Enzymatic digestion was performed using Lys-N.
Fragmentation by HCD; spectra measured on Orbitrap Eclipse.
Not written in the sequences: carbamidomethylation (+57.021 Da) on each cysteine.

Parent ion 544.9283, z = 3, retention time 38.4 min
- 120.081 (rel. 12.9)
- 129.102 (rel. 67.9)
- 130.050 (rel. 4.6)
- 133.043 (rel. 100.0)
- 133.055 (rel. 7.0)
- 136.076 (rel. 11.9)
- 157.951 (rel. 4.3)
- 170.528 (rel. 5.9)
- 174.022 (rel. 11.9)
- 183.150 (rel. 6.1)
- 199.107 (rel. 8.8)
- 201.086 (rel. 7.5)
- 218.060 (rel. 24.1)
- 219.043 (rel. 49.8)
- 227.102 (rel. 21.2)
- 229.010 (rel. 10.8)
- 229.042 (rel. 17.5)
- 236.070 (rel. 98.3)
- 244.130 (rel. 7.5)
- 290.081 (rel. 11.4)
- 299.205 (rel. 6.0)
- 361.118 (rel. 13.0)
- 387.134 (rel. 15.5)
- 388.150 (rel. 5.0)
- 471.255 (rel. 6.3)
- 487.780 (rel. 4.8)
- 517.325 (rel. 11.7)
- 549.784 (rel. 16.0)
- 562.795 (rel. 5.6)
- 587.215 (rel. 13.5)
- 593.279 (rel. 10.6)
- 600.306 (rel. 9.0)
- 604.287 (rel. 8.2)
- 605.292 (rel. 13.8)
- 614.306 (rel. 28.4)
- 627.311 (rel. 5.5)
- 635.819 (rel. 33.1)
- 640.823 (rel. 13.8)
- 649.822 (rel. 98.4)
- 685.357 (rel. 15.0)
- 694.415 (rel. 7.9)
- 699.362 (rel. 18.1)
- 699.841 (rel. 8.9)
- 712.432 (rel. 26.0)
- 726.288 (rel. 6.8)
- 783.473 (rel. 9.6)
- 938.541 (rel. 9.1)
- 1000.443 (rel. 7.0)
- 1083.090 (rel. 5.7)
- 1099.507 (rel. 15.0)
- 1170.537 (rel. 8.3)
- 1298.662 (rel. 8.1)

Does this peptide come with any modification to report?
Negative.

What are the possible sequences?
KAVGDKLPECEAVCG (99%)

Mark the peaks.
mz,ion
133.043,C(cam) immonium
218.060,y2-H2O
236.070,y2
299.205,b3
361.118,int CEA
387.134,int PEC
471.255,b5
549.784,b10^2+
587.215,int PECEA
605.292,b11-H2O^2+
614.306,b11^2+
640.823,b12-H2O^2+
649.822,b12^2+
694.415,b7-H2O
699.362,b13^2+
712.432,b7
938.541,b9
1298.662,b12